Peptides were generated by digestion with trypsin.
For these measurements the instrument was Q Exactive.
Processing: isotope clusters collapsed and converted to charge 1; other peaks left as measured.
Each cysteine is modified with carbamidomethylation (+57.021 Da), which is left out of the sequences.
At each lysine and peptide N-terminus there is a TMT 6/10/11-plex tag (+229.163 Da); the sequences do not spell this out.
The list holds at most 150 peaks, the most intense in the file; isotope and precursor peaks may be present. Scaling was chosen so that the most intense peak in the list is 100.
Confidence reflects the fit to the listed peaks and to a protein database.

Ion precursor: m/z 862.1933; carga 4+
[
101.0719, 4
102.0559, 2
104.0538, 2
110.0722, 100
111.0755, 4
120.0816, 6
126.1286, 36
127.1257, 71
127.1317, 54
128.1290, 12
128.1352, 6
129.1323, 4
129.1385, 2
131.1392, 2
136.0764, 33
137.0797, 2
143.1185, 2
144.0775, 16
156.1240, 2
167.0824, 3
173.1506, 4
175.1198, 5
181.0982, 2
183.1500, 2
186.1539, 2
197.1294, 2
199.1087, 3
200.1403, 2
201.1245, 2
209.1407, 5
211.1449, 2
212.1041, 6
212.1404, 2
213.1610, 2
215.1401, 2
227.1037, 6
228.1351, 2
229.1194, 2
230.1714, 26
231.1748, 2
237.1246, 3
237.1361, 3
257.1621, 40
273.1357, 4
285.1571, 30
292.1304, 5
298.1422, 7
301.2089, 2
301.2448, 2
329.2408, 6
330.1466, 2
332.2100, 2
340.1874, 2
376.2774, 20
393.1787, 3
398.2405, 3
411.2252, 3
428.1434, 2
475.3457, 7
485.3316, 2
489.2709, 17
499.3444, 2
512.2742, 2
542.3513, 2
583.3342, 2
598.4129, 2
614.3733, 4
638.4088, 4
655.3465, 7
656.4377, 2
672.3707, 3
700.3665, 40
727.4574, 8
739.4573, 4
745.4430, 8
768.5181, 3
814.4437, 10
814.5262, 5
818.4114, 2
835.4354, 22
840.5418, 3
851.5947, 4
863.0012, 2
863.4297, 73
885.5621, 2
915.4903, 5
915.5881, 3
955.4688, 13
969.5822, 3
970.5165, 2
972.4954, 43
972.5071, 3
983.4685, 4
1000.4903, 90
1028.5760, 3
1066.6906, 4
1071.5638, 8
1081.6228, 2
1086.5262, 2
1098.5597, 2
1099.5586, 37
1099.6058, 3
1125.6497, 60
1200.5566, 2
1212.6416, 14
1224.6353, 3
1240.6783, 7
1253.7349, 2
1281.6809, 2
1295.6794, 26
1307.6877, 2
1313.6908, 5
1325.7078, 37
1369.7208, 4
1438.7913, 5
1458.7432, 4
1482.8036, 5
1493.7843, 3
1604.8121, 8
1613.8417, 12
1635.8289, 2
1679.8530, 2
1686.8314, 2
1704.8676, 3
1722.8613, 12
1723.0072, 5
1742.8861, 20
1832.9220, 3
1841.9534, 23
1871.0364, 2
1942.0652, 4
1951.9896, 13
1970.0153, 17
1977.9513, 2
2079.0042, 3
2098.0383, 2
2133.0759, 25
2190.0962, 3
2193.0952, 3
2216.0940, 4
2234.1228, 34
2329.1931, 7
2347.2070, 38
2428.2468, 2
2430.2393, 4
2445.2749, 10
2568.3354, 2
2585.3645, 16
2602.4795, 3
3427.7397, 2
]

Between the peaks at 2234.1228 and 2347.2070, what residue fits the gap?
The gap is 113.0842, which matches leucine or isoleucine (L/I), residue mass 113.0841.

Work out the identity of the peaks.
376.2774 (y1+); 475.3457 (y2+); 638.4088 (y3+); 739.4573 (y4+); 1125.6497 (y7+); 1240.6783 (y8+); 1369.7208 (y9+); 1482.8036 (y10+); 1613.8417 (y11+); 1742.8861 (y12+); 1841.9534 (y13+); 1970.0153 (y14+); 2133.0759 (y15+); 2234.1228 (y16+); 2347.2070 (y17+); 329.2408 (b1+); 489.2709 (b2+); 700.3665 (b4+); 1000.4903 (b6+); 1099.5586 (b7+); 1212.6416 (b8+); 1313.6908 (b9+); 1604.8121 (b11+); 1832.9220 (b13+); 1951.9896 (y14-H2O+); 2329.1931 (y17-H2O+); 983.4685 (b6-NH3+); 1295.6794 (b9-H2O+); 1458.7432 (b10-H2O+); 301.2448 (a1+); 672.3707 (a4+); 972.4954 (a6+); 1071.5638 (a7+); 197.1294 (internal LT-H2O); 200.1403 (internal QV-CO); 201.1245 (internal VE-CO); 209.1407 (internal HV-CO); 212.1041 (internal PN); 213.1610 (internal VL); 215.1401 (internal LT); 228.1351 (internal QV); 229.1194 (internal VE); 237.1361 (internal HV); 292.1304 (internal YQ); 393.1787 (internal TYQ); 101.0719 (Q immonium); 102.0559 (E immonium); 104.0538 (M immonium); 110.0722 (H immonium); 136.0764 (Y immonium); 230.1714 (cleaved tag); 126.1286 (tag reporter); 127.1257 (tag reporter); 127.1317 (tag reporter); 128.1290 (tag reporter); 128.1352 (tag reporter); 129.1323 (tag reporter); 129.1385 (tag reporter); 131.1392 (tag reporter); 111.0755 (H immonium isotope); 137.0797 (Y immonium isotope); 231.1748 (cleaved tag isotope)

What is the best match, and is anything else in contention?
VCPNYHVLTYQVEMLEDTRETYVK
Estimated confidence: very high

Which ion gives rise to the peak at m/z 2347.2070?
m/z 2347.2070 is y17+: the last 17 residues (LTYQVEMLEDTRETYVK), charge 1+.